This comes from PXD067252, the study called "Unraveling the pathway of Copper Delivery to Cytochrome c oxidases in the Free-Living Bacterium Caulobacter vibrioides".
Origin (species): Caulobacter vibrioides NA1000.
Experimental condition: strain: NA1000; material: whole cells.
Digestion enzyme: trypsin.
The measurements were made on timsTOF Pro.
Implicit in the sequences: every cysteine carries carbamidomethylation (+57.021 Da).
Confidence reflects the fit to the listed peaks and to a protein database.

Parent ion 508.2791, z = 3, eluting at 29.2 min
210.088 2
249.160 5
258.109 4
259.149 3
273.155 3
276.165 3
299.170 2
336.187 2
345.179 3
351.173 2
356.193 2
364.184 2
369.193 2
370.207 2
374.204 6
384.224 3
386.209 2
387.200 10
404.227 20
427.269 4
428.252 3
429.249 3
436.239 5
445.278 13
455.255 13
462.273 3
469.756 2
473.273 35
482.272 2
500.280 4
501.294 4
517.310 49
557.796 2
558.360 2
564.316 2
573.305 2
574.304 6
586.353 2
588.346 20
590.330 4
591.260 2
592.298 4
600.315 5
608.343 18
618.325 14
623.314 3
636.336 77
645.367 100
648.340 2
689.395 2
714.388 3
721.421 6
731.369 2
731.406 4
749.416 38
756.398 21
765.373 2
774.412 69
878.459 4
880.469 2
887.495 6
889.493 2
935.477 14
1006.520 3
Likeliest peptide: KGSTVYIEGALQTR (99%)
PTMs: none
Molecular formula: C66H111N19O22
Calculated mass: 1521.8151 Da
Intensity explained: 86%
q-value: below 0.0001
From protein: Single-stranded DNA-binding protein (ssb, Q9A894)
Protein positions: 74-87
Species: Caulobacter vibrioides
Stretches of unproven order: K1-S3, T13-R14
Peak labels:
| m/z | ion |
|---|---|
| 258.109 | internal-EGA |
| 273.155 | b3 |
| 276.165 | y2 |
| 345.179 | internal-GSTV |
| 356.193 | b4-18 |
| 364.184 | internal-TVY |
| 370.207 | internal-GALQ |
| 374.204 | b4 |
| 386.209 | y3-18 |
| 387.200 | y3-17 |
| 404.227 | y3 |
| 445.278 | a5 |
| 455.255 | b5-18 |
| 473.273 | b5 |
| 500.280 | y4-17 |
| 517.310 | y4 |
| 588.346 | y5 |
| 608.343 | a6 |
| 618.325 | b6-18 |
| 636.336 | b6 |
| 645.367 | y6 |
| 721.421 | a7 |
| 731.406 | b7-18 |
| 749.416 | b7 |
| 756.398 | y7-18 |
| 774.412 | y7 |
| 878.459 | b8 |
| 887.495 | y8 |
| 935.477 | b9 |
| 1006.520 | b10 |